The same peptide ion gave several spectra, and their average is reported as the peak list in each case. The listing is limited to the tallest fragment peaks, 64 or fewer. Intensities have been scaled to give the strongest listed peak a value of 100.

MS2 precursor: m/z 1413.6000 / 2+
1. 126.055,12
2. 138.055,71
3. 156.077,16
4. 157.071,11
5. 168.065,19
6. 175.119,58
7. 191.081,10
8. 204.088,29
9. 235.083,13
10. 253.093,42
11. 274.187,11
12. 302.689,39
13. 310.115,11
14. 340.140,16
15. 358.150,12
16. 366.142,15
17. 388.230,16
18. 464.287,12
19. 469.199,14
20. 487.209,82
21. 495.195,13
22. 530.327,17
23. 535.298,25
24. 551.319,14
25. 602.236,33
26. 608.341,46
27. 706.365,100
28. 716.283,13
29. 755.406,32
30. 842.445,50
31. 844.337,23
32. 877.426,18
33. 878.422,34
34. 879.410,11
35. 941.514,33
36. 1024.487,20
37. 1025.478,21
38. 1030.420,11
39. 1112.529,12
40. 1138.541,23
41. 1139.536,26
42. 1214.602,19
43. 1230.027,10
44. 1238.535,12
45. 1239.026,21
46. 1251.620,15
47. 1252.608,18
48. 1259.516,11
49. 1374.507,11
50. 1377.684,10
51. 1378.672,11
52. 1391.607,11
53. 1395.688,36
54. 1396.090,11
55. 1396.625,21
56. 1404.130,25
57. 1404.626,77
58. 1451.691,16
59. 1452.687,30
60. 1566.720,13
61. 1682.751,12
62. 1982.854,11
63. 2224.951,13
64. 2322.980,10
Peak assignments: 175.119 -> y1, 274.187 -> y2, 388.230 -> y3, 535.298 -> y4, 706.365 -> y6, 878.422 -> y8, 1025.478 -> y9, 1139.536 -> y10, 1252.608 -> y11, 1452.687 -> y13, 1682.751 -> y15, 1982.854 -> y17, 2224.951 -> y20, 1239.026 -> y22 2+, 487.209 -> b3, 602.236 -> b4, 716.283 -> b6, 844.337 -> b7, 1030.420 -> b8, 1374.507 -> b11, 2322.980 -> y21-NH3, 1230.027 -> y22-H2O 2+, 469.199 -> b3-H2O, 253.093 -> int(HN(deam)), 310.115 -> int(HN(deam)G)
Proposed peptides: {"YWHN(deam)GGQWNDDAELNFGN(deam)GNFNVR": 0.90, "YWHN(deam)GGQWNDDAELN(deam)FGNGNFNVR": 0.05}
Too few site-determining ions to place the modification firmly.
Modified residues: deamidation on N4 and deamidation on N18
Intensity explained: 43%
Bond coverage: 17 of 23
Residues the ladder does not order: Y1-W2, A12-E13, G17-N18, G19-N20

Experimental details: The sample was sourced from Escherichia coli. Fragmentation technique: HCD.